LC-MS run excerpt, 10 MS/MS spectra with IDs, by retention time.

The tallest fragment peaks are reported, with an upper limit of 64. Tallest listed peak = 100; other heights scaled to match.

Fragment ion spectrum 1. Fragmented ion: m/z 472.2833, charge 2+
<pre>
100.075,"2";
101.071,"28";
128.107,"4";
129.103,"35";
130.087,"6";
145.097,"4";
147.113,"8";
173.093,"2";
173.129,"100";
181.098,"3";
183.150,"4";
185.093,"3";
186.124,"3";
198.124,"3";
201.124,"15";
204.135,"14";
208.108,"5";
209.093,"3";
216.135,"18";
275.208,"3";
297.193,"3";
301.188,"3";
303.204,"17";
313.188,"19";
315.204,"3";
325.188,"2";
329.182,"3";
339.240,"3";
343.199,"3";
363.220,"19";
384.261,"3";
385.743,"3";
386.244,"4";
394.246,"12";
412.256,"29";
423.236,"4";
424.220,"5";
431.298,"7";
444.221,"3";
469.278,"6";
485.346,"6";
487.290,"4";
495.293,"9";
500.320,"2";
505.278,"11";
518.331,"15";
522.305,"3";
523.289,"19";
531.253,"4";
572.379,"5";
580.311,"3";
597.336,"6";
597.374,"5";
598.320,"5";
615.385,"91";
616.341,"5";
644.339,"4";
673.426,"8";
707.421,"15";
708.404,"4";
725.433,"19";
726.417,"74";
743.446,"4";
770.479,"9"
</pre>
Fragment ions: 101.071: Imm-Q; 129.103: y1-H2O; 130.087: y1-NH3; 147.113: y1; 173.129: a2; 185.093: internal-PS; 186.124: y2-H2O; 198.124: internal-SK-H2O; 201.124: b2; 204.135: y2; 216.135: internal-SK; 297.193: internal-SKV-H2O; 301.188: a3; 303.204: y3; 313.188: internal-PSK; 315.204: internal-SKV; 329.182: b3; 363.220: y7-H2O++; 412.256: internal-PSKV; 431.298: y4; 469.278: internal-PSKVG; 500.320: y5-H2O; 518.331: y5; 597.374: y6-H2O; 615.385: y6; 725.433: y7-H2O; 726.417: y7-NH3; 743.446: y7
Suggested sequence: SIQPSKVGK [0.99]
Theoretical neutral mass: 942.5498 Da
Share of listed intensity explained: 74%
Source protein: E3 ubiquitin-protein ligase ZNF598 (ZNF598, Q86UK7)
Taxon: Homo sapiens

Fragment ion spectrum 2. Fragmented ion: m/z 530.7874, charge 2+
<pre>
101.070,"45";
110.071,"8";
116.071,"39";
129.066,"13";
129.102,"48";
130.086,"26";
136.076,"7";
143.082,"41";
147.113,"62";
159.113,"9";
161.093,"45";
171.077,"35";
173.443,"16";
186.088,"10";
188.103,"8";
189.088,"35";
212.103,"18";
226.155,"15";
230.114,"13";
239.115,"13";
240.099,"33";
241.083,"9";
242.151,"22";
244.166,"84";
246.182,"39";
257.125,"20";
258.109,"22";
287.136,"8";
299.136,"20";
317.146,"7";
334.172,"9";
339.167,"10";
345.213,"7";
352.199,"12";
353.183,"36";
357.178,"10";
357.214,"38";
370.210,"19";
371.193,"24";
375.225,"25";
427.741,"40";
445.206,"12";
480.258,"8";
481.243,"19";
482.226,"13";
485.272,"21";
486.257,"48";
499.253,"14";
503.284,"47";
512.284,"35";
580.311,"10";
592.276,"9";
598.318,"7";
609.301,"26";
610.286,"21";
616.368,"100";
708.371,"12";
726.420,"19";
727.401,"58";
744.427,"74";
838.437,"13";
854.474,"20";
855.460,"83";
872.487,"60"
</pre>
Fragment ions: 101.070: Imm-Q; 129.102: y1-H2O; 130.086: y1-NH3; 147.113: y1; 161.093: a2; 171.077: b2-H2O; 189.088: b2; 212.103: internal-TQ-H2O; 230.114: internal-TQ; 240.099: internal-QE-H2O; 242.151: internal-QL; 246.182: y2; 257.125: internal-QQ; 258.109: internal-QE; 299.136: b3-H2O; 317.146: b3; 339.167: internal-QEV-H2O; 353.183: internal-LQE-H2O; 357.178: internal-QEV; 357.214: y3-H2O; 370.210: internal-QQL; 371.193: internal-LQE; 375.225: y3; 427.741: y7-H2O++; 445.206: b4; 485.272: y4-H2O; 486.257: y4-NH3; 499.253: internal-QLQE; 503.284: y4; 616.368: y5; 726.420: y6-H2O; 727.401: y6-NH3; 744.427: y6; 854.474: y7-H2O; 855.460: y7-NH3; 872.487: y7
Suggested sequence: STQQLQEVK [0.99]
Theoretical neutral mass: 1059.5560 Da
Share of listed intensity explained: 72%
Source protein: Kinesin-like protein KIF20A (KIF20A, O95235)
Taxon: Homo sapiens

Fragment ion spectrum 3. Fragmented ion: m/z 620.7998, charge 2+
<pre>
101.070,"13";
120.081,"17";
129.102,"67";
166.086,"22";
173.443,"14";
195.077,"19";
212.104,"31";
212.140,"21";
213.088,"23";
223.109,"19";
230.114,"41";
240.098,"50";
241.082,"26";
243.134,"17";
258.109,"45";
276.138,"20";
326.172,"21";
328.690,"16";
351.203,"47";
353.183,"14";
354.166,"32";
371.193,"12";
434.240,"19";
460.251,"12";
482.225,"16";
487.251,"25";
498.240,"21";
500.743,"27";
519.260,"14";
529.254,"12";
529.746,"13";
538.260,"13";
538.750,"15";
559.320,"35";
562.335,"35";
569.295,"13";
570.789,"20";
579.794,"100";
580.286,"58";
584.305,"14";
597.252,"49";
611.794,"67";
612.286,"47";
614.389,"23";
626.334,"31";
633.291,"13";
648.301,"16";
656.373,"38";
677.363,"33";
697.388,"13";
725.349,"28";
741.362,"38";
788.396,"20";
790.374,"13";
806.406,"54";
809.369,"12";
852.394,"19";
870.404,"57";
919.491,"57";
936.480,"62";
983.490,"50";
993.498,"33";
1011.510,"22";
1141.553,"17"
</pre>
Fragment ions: 101.070: a1; 120.081: Imm-F; 166.086: y1; 223.109: y2; 230.114: a2; 240.098: b2-H2O; 241.082: b2-NH3; 243.134: internal-EI; 258.109: b2; 276.138: internal-KM[+15.9949]; 351.203: y3; 353.183: b3-H2O; 354.166: b3-NH3; 371.193: b3; 434.240: y4-CH4SO; 482.225: b4-H2O; 498.240: y4; 500.743: b8-H2O++; 519.260: internal-DKM[+15.9949]K; 529.254: b9-H2O++; 529.746: b9-NH3++; 538.260: b9++; 562.335: y5-CH4SO; 597.252: b5-H2O; 611.794: prec-H2O++; 612.286: prec-NH3++; 626.334: y5; 677.363: y6-CH4SO; 725.349: b6-H2O; 741.362: y6; 806.406: y7-CH4SO; 852.394: y7-H2O; 870.404: y7; 919.491: y8-CH4SO; 983.490: y8; 1011.510: b9-CH4SO
Suggested sequence: QEIEDKM[+15.9949]KGF [0.99]
Theoretical neutral mass: 1239.5805 Da
Share of listed intensity explained: 59%

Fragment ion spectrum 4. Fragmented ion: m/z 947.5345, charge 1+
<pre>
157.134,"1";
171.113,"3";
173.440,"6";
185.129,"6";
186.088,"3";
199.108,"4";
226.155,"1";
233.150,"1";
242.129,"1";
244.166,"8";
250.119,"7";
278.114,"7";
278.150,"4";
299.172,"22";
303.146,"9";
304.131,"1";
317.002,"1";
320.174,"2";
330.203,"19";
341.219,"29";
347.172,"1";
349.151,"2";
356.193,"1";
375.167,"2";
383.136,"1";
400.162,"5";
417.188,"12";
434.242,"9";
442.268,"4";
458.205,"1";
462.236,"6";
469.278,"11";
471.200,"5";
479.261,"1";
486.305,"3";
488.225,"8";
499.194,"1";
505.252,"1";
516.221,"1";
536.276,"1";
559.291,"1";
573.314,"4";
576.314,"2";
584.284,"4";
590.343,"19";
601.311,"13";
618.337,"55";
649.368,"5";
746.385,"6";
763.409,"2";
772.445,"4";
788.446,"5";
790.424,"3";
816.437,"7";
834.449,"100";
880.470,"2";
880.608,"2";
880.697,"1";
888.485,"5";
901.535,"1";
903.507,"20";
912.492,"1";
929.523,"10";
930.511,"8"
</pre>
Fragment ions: 157.134: a2; 171.113: internal-PT-CO; 185.129: b2; 186.088: internal-AN; 199.108: internal-PT; 233.150: y2; 250.119: internal-NY-CO; 278.114: internal-NY; 299.172: b3; 320.174: internal-YR; 330.203: y3; 349.151: internal-ANY; 434.242: a4; 462.236: b4; 469.278: y4-NH3; 486.305: y4; 505.252: internal-ANYR; 590.343: a5; 601.311: b5-NH3; 618.337: b5; 649.368: y5; 746.385: y6-NH3; 763.409: y6; 788.446: a7; 816.437: b7; 834.449: y7; 929.523: prec-H2O; 930.511: prec-NH3
Suggested sequence: IANYRPTL [0.99]
Theoretical neutral mass: 946.5236 Da
Share of listed intensity explained: 69%
Source protein: Spectrin beta chain, non-erythrocytic 1 (SPTBN1, Q01082)
Taxon: Homo sapiens

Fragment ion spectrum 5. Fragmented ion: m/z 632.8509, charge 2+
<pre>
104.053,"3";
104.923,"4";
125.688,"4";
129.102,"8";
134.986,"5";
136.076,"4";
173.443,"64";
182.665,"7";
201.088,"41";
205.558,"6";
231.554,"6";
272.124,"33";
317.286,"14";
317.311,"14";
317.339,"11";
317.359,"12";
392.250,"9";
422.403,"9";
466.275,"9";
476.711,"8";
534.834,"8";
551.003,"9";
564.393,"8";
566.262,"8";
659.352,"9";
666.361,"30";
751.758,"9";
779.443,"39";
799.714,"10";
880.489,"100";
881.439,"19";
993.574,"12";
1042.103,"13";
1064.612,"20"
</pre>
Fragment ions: 136.076: Imm-Y; 201.088: b2; 272.124: b3; 466.275: y3; 666.361: y5; 779.443: y6; 880.489: y7; 993.574: y8; 1064.612: y9
Suggested sequence: AEAITLAERKY [0.99]
Theoretical neutral mass: 1263.6823 Da
Share of listed intensity explained: 51%
Source protein: Golgin subfamily A member 5 (GOLGA5, Q8TBA6)
Taxon: Homo sapiens

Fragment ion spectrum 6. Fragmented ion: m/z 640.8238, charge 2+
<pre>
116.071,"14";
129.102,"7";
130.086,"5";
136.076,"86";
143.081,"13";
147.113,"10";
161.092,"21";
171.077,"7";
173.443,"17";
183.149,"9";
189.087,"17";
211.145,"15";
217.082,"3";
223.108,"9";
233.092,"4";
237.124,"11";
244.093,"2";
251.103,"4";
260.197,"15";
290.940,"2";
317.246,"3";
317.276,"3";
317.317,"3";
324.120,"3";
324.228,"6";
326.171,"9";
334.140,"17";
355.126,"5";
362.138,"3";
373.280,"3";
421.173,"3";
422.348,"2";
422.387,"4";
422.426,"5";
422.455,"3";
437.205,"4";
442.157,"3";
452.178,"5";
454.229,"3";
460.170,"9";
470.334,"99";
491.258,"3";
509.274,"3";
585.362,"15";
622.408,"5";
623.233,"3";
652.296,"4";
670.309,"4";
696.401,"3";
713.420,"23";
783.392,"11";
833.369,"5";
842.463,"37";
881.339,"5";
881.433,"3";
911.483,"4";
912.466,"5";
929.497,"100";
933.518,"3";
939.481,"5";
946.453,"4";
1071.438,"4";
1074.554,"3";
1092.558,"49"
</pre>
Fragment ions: 129.102: y1-H2O; 130.086: y1-NH3; 136.076: Imm-Y; 147.113: y1; 161.092: a2; 171.077: b2-H2O; 183.149: internal-PL-CO; 189.087: b2; 211.145: internal-PL; 217.082: internal-SE; 223.108: internal-YS-CO; 233.092: internal-YS-H2O; 244.093: internal-QD; 251.103: internal-YS; 260.197: y2; 324.228: internal-PLL; 326.171: internal-DPL; 334.140: b3-H2O; 373.280: y3; 421.173: b4-H2O; 454.229: internal-QDPL; 460.170: internal-SEQD; 470.334: y4; 585.362: y5; 713.420: y6; 842.463: y7; 911.483: y8-H2O; 912.466: y8-NH3; 929.497: y8; 1074.554: y9-H2O; 1092.558: y9
Suggested sequence: STYSEQDPLLK [0.99]
Theoretical neutral mass: 1279.6296 Da
Share of listed intensity explained: 78%
Source protein: Small subunit processome component 20 homolog (UTP20, O75691)
Taxon: Homo sapiens

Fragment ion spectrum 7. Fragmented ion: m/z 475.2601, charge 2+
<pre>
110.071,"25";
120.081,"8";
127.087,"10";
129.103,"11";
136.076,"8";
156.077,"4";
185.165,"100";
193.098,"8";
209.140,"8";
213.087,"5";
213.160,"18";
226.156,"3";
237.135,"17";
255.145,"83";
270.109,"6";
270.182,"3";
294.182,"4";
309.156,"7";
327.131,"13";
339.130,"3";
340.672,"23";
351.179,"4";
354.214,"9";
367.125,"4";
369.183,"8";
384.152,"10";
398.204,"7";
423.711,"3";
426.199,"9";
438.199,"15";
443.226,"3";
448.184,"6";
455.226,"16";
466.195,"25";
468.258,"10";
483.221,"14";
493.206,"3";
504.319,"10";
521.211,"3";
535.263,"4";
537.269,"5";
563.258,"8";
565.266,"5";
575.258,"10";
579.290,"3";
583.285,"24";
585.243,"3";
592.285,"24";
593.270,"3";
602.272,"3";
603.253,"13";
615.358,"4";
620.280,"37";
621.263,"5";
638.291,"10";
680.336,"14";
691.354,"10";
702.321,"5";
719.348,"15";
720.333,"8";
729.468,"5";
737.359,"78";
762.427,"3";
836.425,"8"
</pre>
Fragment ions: 110.071: Imm-H; 185.165: a2; 213.087: internal-PD; 213.160: b2; 237.135: y2-H2O; 255.145: y2; 270.109: internal-GPD; 270.182: b3; 327.131: internal-PDN; 340.672: y6++; 351.179: internal-NVH; 354.214: y3; 369.183: y7++; 384.152: internal-GPDN; 426.199: internal-PDNV; 468.258: y4; 563.258: internal-PDNVH; 583.285: y5; 680.336: y6; 719.348: y7-H2O; 720.333: y7-NH3; 737.359: y7; 836.425: y8
Suggested sequence: LVGPDNVHV [0.99]
Theoretical neutral mass: 948.5029 Da
Share of listed intensity explained: 60%
Source protein: Structural maintenance of chromosomes protein 2 (SMC2, O95347)
Taxon: Homo sapiens

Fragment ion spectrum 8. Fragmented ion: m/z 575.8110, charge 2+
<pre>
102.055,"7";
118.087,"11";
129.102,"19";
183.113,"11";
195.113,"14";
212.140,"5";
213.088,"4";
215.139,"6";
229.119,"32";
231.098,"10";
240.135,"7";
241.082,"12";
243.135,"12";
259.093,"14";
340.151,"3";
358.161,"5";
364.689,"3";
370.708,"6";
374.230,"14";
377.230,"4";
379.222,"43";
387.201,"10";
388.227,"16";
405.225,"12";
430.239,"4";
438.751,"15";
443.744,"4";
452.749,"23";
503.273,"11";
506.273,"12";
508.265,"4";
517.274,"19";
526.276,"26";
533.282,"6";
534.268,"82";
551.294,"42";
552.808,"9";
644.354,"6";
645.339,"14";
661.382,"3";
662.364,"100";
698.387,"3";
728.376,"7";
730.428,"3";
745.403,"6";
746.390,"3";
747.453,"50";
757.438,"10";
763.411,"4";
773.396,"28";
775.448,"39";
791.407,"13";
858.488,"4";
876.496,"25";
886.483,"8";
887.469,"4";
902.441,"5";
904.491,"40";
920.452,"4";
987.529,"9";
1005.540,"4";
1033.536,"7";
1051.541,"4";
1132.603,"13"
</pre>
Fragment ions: 102.055: Imm-E; 118.087: y1; 215.139: internal-IE-CO; 229.119: y2-H2O; 231.098: internal-EE-CO; 241.082: internal-EE-H2O; 243.135: internal-IE; 259.093: internal-EE; 358.161: y3-H2O; 377.230: a3; 379.222: b6-H2O++; 388.227: b6++; 405.225: b3; 443.744: b7-H2O++; 452.749: b7++; 506.273: a4; 508.265: b8-H2O++; 517.274: b8++; 534.268: b4; 644.354: b5-H2O; 645.339: b5-NH3; 662.364: b5; 746.390: y6; 747.453: a6; 757.438: b6-H2O; 775.448: b6; 876.496: a7; 886.483: b7-H2O; 887.469: b7-NH3; 904.491: b7; 1005.540: a8; 1033.536: b8
Suggested sequence: RTFEKIEEV [0.99]
Theoretical neutral mass: 1149.6030 Da
Share of listed intensity explained: 67%
Source protein: DNA ligase 1 (LIG1, P18858)
Taxon: Homo sapiens

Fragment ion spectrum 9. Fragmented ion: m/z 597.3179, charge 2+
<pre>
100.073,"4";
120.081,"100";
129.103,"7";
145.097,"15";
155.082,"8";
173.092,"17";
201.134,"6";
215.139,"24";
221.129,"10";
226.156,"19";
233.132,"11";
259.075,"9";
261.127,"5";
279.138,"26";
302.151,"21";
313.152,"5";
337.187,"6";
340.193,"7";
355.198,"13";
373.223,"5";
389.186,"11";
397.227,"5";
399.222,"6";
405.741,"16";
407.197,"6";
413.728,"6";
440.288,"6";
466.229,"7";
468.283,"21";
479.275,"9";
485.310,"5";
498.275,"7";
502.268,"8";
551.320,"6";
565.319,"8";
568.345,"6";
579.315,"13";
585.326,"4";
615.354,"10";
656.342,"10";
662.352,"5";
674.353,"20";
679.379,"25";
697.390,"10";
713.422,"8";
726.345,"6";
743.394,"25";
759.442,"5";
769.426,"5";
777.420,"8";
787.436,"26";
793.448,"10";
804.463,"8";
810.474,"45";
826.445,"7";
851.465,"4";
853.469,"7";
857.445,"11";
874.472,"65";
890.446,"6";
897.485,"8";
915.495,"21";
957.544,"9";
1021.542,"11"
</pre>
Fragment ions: 120.081: Imm-F; 145.097: a2; 155.082: b2-H2O; 173.092: b2; 215.139: y2-CH4SO; 226.156: internal-PK; 261.127: y2-H2O; 279.138: y2; 302.151: b3-H2O; 337.187: internal-PKE-H2O; 355.198: internal-PKE; 373.223: internal-FPK; 389.186: y3-H2O; 407.197: y3; 468.283: internal-PKEI; 502.268: y8-H2O++; 565.319: prec-CH4SO++; 585.326: y5-CH4SO; 656.342: b6-H2O; 674.353: b6; 713.422: y6-CH4SO; 759.442: a7; 769.426: b7-H2O; 777.420: y6; 787.436: b7; 810.474: y7-CH4SO; 857.445: y7-NH3; 874.472: y7; 897.485: b8-H2O; 915.495: b8; 957.544: y8-CH4SO; 1021.542: y8
Suggested sequence: ATFPKEIQM[+15.9949]L [0.99]
Theoretical neutral mass: 1192.6162 Da
Share of listed intensity explained: 67%

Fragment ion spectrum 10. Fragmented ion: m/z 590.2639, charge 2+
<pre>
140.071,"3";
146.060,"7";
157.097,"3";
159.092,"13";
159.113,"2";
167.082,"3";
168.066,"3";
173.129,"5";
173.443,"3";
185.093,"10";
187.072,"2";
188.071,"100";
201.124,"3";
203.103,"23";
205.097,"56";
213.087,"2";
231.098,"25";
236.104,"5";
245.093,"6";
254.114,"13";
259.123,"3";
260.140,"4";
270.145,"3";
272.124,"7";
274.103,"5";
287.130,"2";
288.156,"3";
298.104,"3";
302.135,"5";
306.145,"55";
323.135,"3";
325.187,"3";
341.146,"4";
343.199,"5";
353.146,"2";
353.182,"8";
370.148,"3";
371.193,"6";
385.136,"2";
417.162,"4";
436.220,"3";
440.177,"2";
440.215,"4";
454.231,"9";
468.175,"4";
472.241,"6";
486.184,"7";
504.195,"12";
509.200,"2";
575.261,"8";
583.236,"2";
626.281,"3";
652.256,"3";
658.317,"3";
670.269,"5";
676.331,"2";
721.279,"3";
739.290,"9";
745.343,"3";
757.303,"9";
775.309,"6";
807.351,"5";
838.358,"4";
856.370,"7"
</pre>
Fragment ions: 157.097: internal-SP-CO; 159.092: Imm-W; 167.082: internal-SP-H2O; 173.129: internal-VT-CO; 185.093: internal-SP; 187.072: internal-AD; 201.124: internal-VT; 203.103: a2; 205.097: y1; 213.087: b2-H2O; 231.098: b2; 254.114: internal-SPS-H2O; 270.145: internal-SVT-H2O; 272.124: internal-SPS; 274.103: internal-ADS; 288.156: internal-SVT; 302.135: b3; 306.145: y2; 371.193: internal-PSSV; 417.162: b4; 472.241: internal-PSSVT; 486.184: b5-H2O; 504.195: b5; 583.236: b6-H2O; 658.317: y6-H2O; 670.269: b7-H2O; 676.331: y6; 757.303: b8-H2O; 775.309: b8; 856.370: b9-H2O
Suggested sequence: TEADSPSSVTW [0.99]
Theoretical neutral mass: 1178.5091 Da
Share of listed intensity explained: 56%
Source protein: Kinetochore-associated protein 1 (KNTC1, P50748)
Taxon: Homo sapiens

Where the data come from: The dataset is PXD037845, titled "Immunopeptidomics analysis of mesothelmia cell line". The biological material was derived from Homo sapiens. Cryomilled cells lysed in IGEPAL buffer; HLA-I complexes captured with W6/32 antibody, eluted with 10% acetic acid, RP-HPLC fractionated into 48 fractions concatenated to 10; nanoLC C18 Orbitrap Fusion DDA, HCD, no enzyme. The peptides went into the measurement without being digested by a protease. The mass spectrometer used for acquisition was Orbitrap Fusion.